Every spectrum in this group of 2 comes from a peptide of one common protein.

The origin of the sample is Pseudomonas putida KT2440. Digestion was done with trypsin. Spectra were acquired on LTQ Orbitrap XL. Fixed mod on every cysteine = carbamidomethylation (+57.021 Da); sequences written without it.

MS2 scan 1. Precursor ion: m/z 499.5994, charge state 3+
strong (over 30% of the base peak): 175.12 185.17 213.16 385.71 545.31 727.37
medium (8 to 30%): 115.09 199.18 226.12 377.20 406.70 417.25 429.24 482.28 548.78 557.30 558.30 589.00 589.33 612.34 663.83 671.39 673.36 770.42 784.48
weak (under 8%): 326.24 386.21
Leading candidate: NRIDIDPQQLER
Probability: 99%
Fragment assignments: 175.12 (y1) | 226.12 (internal PQ) | 377.20 (y6-NH3²⁺) | 385.71 (y6²⁺) | 417.25 (y3) | 545.31 (y4) | 612.34 (b5) | 673.36 (y5) | 727.37 (b6) | 770.42 (y6)

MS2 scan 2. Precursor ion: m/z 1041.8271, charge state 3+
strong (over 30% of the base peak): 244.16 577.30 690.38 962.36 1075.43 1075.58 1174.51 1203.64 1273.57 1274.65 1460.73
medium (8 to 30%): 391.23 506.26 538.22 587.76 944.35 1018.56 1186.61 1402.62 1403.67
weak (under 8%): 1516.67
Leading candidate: SWHDDYSALVVENFGEAQGTNILADFPK
Probability: 99%
Fragment assignments: 244.16 (y2) | 391.23 (y3) | 506.26 (y4) | 538.22 (b9²⁺) | 577.30 (y5) | 587.76 (b10²⁺) | 690.38 (y6) | 944.35 (b8-H2O) | 962.36 (b8) | 1018.56 (y9) | 1075.43 (b9) | 1075.58 (y10) | 1174.51 (b10) | 1186.61 (y11-NH3) | 1203.64 (y11) | 1273.57 (b11) | 1274.65 (y12) | 1402.62 (b12) | 1460.73 (y14) | 1516.67 (b13)

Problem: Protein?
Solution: NAD-specific glutamate dehydrogenase (gdhB, Q88L55).